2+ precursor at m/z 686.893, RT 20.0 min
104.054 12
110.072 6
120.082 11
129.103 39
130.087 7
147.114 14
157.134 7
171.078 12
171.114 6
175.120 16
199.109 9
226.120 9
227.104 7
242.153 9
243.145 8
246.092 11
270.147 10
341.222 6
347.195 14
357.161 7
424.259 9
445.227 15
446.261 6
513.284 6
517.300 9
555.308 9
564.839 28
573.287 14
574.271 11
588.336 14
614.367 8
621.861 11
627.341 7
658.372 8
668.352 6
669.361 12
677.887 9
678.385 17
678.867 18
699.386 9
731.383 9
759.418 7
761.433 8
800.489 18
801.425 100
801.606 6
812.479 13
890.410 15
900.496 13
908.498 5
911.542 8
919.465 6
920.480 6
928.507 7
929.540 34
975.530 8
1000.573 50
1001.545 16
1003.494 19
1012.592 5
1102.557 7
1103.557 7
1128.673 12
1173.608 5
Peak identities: 120.082 [immonium F]; 157.134 [a2]; 175.120 [y1]; 242.153 [b3]; 513.284 [b5]; 614.367 [y6]; 677.887 [parent-H2O²⁺]; 678.385 [parent-NH3²⁺]; 759.418 [b7]; 761.433 [y7]; 975.530 [y9]
Possible identities:
1. AIGRDVFPAVATR - 90%
Modified residues: none
Intensity explained: 13%
Cleavages seen: 6 of 12
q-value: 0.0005
Organism: Acididesulfobacillus acetoxydans
Order not shown by the fragments: A1-G3, P8-T12

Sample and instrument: Material from Acididesulfobacillus acetoxydans was analysed. Recorded for this sample: strain: DSM 29876; material: cells; medium: anoxic basal medium with glycerol and yeast extract; time: mid-exponential phase; treatment: nitrate as electron acceptor (20 mM nitrate). The protease here was trypsin. Spectra from Orbitrap Exploris 480, fragmentation method HCD.